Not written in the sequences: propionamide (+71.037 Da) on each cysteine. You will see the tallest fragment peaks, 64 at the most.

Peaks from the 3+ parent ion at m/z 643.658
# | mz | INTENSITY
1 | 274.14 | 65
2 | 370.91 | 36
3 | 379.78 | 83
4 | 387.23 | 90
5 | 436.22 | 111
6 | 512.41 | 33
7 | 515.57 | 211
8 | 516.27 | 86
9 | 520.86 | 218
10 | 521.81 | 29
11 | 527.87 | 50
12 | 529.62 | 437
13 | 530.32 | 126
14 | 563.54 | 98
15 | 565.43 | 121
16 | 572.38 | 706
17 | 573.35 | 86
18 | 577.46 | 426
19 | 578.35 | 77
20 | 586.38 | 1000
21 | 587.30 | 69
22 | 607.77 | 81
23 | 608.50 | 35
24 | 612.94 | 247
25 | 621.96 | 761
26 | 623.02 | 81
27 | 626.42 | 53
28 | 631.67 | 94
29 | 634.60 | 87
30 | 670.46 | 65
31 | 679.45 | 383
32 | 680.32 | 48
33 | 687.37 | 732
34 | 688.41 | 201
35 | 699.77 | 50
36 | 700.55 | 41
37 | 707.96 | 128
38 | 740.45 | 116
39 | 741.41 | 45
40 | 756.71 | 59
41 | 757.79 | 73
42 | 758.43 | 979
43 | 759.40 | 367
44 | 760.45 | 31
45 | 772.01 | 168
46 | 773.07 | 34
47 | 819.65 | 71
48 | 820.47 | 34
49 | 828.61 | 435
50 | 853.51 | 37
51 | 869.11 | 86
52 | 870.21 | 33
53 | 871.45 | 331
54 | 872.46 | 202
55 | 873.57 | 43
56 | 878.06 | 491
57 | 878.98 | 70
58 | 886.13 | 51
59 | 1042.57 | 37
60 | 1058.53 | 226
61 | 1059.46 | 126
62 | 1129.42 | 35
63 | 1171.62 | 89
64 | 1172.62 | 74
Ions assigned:
572.38: y5
758.43: y7
379.78: y7^2
871.45: y8
436.22: y8^2
886.13: y15^2
1058.53: b9
1171.62: b10
586.38: b10^2
679.45: b12^2
707.96: b13^2
878.06: b16^2
740.45: y7-H2O
853.51: y8-H2O
577.46: b10-H2O^2
869.11: b16-H2O^2
387.23: b4 or y3
529.62: y9^2 or b9^2
612.94: b11-H2O^2 or y11-H2O^2
621.96: b11^2 or y11^2
687.37: y6 or b6
772.01: b14^2 or y13^2
828.61: y14^2 or b15^2
573.35: y5 isotope
759.40: y7 isotope
1059.46: b9 isotope
1172.62: b10 isotope
Hits:
1. GTDIYHNAWIADGQIVR: 0.99
Modified residues: none; Monoisotopic mass: 1927.9541 Da; Backbone bonds with an ion: 6 of 16; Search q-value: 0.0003; Order taken from the database: G1-T2, D3-W9, A11-D12, Q14-V16

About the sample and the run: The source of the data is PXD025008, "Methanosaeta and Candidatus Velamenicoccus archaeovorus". Experimental condition: run type: fraction series; organism: Methanosaeta and Candidatus Velamenicoccus archaeovorus (enrichment culture); material: cells; medium: methanogenic medium with limonene as carbon source; fraction: gel slice 02. Proteins were cut into peptides with trypsin. Fragmentation was carried out by CID, with LTQ Orbitrap Velos as the instrument. Fragment tolerance: 0.5 m/z.